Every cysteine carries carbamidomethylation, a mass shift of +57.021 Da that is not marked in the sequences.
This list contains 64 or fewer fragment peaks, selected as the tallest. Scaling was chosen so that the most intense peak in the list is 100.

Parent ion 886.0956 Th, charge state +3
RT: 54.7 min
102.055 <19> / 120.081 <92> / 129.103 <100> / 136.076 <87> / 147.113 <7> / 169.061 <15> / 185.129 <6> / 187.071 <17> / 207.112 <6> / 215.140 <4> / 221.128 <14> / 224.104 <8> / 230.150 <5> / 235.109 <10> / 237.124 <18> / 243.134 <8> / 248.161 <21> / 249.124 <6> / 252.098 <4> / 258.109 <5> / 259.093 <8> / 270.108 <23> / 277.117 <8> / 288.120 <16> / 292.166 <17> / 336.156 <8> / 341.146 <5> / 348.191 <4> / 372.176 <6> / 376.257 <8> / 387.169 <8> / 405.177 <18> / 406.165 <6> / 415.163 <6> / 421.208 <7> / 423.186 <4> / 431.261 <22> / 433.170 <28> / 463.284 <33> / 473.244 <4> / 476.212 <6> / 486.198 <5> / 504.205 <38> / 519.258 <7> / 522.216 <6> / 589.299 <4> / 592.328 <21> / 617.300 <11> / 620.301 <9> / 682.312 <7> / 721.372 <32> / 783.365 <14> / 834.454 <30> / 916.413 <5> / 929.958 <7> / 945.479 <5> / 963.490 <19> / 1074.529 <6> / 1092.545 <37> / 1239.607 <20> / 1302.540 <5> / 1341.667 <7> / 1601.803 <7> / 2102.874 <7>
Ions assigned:
147.113  y1
248.161  y2
376.257  y3
463.284  y4
592.328  y5
721.372  y6
834.454  y7
963.490  y8
1092.545  y9
1239.607  y10
620.301  y10++
929.958  y16++
187.071  b2
288.120  b3
522.216  b5
129.103  y1-H2O
230.150  y2-H2O
945.479  y8-H2O
473.244  y8-H2O++
1074.529  y9-H2O
169.061  b2-H2O
270.108  b3-H2O
433.170  b4-H2O
504.205  b5-H2O
617.300  b6-H2O
519.258  b9-H2O++
102.055  a1
185.129  internal AI
207.112  internal YA-CO
215.140  internal EL-CO
221.128  internal FT-CO
235.109  internal YA
243.134  internal EL
249.124  internal FT
259.093  internal EE
277.117  internal FE
292.166  internal YK
336.156  internal TYA
348.191  internal YAI
372.176  internal EEL
421.208  internal YKE
120.081  imm(F)
136.076  imm(Y)
Proposed sequence: EGTYAIYKEGGFTFEELEESKTK
Confidence: 0.99
Calculated mass: 2655.2592 Da; Precursor error: +2.2 ppm; Share of listed intensity explained: 83%; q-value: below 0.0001; Protein match: Glutamate dehydrogenase (gluD, A0A0B7GUB4)

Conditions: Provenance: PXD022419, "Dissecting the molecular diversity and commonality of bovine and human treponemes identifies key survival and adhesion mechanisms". Sample conditions: material: cell pellet. Digestion: trypsin. The measurements were made on Q Exactive.